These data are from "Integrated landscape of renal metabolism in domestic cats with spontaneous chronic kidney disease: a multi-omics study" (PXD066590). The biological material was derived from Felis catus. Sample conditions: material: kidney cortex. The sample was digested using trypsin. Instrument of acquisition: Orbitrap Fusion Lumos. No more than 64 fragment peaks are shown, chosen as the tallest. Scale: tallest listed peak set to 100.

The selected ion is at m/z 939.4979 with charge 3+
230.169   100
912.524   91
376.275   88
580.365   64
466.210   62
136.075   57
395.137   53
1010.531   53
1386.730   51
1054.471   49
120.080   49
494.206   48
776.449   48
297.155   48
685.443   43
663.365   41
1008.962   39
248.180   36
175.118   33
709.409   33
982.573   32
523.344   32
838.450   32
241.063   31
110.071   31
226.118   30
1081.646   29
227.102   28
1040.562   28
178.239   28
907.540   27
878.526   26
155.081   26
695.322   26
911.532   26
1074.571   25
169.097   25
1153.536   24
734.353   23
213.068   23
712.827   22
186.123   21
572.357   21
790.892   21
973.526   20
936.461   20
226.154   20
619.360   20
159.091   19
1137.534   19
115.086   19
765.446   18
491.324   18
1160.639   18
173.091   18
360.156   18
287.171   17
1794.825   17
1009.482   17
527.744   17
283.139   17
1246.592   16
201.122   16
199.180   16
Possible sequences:
1) GSGIPFQHGQPFDVLLIATEEGFK(+229.16) (confidence 0.90)
Mods: a TMT 6/10/11-plex tag on K24 | Molecular formula: C128[13C]4H199N30[15N]O37 | Share of listed intensity explained: 31% | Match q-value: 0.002 | Taxon: Felis catus | Observed mass: 2815.472 Da | Residues whose order the peaks leave open: G1-Q10, P11-V14, A18-T19
Annotated peaks:
Imm-H 110.07
Imm-F 120.08
whole tag 230.17
int GQP 283.14
b4-H2O+ 297.16
int PFD 360.16
y1+ 376.28
y2+ 523.34
y3+ 580.37
int PFQHGQ 695.32
y4+ 709.41
b14++ 734.35
b15++ 790.89
y5+ 838.45
b10+ 1009.48
y7+ 1010.53